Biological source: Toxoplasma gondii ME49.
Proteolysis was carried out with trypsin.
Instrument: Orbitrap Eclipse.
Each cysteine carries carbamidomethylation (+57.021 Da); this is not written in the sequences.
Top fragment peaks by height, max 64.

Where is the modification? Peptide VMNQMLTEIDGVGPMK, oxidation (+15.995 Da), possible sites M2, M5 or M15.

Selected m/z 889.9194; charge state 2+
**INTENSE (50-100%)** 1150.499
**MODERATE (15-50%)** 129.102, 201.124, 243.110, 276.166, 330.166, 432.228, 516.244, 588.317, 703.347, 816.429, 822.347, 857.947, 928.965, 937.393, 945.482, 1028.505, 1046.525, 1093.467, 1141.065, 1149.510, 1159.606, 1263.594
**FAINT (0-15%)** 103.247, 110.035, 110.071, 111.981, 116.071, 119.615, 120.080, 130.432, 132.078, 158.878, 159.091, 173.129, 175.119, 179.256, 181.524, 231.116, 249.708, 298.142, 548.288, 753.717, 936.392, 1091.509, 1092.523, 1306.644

Take b2 at 231.116 and y12 at 1306.644: this evidence fits M5 and not M2. Compatible with y4 at 432.228, y10 at 1046.525 and y11 at 1159.606: M5. Not compatible: M15. The residue carrying it is M5: VMNQM[Oxidation]LTEIDGVGPMK.

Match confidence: 0.90
Assigned peaks:
1046.525,y10
432.228,y4
1159.606,y11
588.317,y6
703.347,y7
816.429,y8
1028.505,y10-H2O
945.482,y9
129.102,y1-H2O
1306.644,y12
231.116,b2